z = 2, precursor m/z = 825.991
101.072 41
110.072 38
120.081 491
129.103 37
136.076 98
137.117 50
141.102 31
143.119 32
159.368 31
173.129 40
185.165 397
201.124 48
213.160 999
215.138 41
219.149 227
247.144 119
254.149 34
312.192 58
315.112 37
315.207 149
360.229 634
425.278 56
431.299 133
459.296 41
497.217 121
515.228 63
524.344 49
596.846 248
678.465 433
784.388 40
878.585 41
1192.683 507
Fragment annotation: 120.081 imm F | 137.117 y_1-18 | 173.129 int SI-28 | 185.165 a_2 | 201.124 int SI | 213.160 b_2 | 215.138 int LT | 219.149 int VF-28 | 247.144 int VF | 254.149 int VPG | 312.192 int PLT | 315.112 int PGC[Carbamidomethyl] | 360.229 b_3 | 425.278 int IPLT | 431.299 a_4 | 459.296 b_4 | 515.228 int PGC[Carbamidomethyl]SI | 524.344 int PLTIV | 596.846 y_11^2 | 678.465 y_6 | 878.585 y_8 | 1192.683 y_11
Candidate: IVFVPGC[Carbamidomethyl]SIPLTIVK[Label:13C(6)15N(2)]
ID confidence: leaning, 75%
Not ruled out: none of these (doubtful, 25%)
Observed mass: 1649.967 Da

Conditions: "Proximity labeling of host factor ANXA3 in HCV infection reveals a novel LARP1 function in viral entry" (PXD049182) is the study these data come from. Recorded for this sample: organism: Homo sapiens; hepatitis C virus; strain: Huh7.5; material: cell lysate streptavidin pull-down; extract: biotinylated proteins, streptavidin enrichment, in-gel trypsin digest. The digest was prepared with trypsin. Instrument: Q Exactive (fragmentation by HCD).